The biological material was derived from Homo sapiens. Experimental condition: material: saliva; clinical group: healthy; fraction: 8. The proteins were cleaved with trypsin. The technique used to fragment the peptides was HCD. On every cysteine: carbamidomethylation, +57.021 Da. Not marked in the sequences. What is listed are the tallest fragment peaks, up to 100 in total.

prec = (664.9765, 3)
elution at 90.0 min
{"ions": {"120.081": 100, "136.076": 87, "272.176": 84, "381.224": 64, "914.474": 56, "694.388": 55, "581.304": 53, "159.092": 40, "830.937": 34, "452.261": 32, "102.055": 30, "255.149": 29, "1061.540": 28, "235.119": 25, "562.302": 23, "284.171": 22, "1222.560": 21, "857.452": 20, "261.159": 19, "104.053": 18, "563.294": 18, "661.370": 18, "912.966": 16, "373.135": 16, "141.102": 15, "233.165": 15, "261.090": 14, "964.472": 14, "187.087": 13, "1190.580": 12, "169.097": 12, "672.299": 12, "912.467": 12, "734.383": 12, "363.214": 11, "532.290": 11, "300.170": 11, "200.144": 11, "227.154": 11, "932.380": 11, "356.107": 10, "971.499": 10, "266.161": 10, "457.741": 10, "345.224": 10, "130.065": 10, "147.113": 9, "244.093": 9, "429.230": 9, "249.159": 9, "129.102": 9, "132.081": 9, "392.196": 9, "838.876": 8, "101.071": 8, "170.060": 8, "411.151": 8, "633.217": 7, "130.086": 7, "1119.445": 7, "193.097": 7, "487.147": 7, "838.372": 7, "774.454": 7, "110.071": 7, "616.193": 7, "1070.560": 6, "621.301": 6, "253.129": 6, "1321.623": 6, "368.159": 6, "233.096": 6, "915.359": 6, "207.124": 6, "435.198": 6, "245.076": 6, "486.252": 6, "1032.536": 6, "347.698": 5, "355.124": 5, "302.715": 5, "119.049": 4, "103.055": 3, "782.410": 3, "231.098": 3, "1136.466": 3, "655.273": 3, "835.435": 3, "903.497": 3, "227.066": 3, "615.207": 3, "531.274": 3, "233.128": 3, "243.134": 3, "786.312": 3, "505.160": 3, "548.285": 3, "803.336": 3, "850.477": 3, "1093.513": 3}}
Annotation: 147.113 (y1), 284.171 (y2), 381.224 (y3), 452.261 (y4), 581.304 (y5), 694.388 (y6), 347.698 (y6²⁺), 857.452 (y7), 429.230 (y7²⁺), 914.474 (y8), 457.741 (y8²⁺), 1061.540 (y9), 531.274 (y9²⁺), 1190.580 (y10), 1321.623 (y11), 300.170 (b2), 672.299 (b5), 803.336 (b6), 932.380 (b7), 1136.466 (b9), 129.102 (y1-H2O), 130.086 (y1-NH3), 266.161 (y2-H2O), 363.214 (y3-H2O), 563.294 (y5-H2O), 838.372 (y14-H2O²⁺), 655.273 (b5-NH3), 786.312 (b6-NH3), 915.359 (b7-NH3), 1119.445 (b9-NH3), 272.176 (a2), 141.102 (internal AP-CO), 169.097 (internal AP), 207.124 (internal PH-CO), 227.066 (internal DE-H2O), 233.096 (internal EM-CO), 235.119 (internal PH), 243.134 (internal IE), 244.093 (internal QD), 245.076 (internal DE), 261.090 (internal EM), 355.124 (internal QDE-H2O), 368.159 (internal FGY), 373.135 (internal QDE), 435.198 (internal EAPH), 505.160 (internal DEME), 101.071 (imm(Q)), 102.055 (imm(E)), 104.053 (imm(M)), 110.071 (imm(H)), 120.081 (imm(F)), 136.076 (imm(Y)), 159.092 (imm(W)), 838.876 (y14-H2O²⁺ 13C)
Plausible peptides:
* WIQDEMEFGYIEAPHK (very high, 99%)
Mods: none
Elemental formula: C92H129N21O27S
Matched intensity: 70%
Cleavages seen: 12 of 15